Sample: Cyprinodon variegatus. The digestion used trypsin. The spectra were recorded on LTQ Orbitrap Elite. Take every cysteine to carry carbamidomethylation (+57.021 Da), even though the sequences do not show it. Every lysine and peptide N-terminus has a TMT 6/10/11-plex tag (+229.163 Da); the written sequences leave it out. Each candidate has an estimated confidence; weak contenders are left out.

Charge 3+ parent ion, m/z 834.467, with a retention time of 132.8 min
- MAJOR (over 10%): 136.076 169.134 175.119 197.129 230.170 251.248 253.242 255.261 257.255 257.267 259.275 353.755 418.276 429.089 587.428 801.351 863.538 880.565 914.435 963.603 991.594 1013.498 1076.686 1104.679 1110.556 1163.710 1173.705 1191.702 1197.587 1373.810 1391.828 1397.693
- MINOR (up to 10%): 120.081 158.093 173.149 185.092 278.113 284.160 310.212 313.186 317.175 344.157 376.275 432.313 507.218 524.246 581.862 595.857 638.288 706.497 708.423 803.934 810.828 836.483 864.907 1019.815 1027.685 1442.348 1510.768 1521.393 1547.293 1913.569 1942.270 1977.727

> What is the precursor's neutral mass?
2500.379 Da, which is the difference m/z − 1.00728 multiplied by 3.

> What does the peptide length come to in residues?
Number of residues: 17.

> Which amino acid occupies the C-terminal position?
R (arginine).

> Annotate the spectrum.
y1 175.119
y4 524.246
y5 638.288
y6 801.351
y7 914.435
y8 1013.498
y9 1110.556
y10 1197.587
y12 1397.693
b1 587.428
b3 863.538
b4 991.594
b5 1104.679
b6 1191.702
b8 1391.828
y1-NH3 158.093
y3-NH3 344.157
y4-NH3 507.218
b6-H2O 1173.705
b8-H2O 1373.810
a2 706.497
a4 963.603
a5 1076.686
a6 1163.710
internal-PV-CO 169.134
internal-SP 185.092
internal-PV 197.129
internal-YN 278.113
internal-SPV 284.160
internal-PVI 310.212
Imm-F 120.081
Imm-Y 136.076
intact tag 230.170

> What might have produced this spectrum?
KFEQLSISPVIYNYGER
Assignment confidence: confident, 99%

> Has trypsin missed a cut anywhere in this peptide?
Uncut after K1; total 1.

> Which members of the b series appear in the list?
b1, b3, b4, b5, b6 and b8.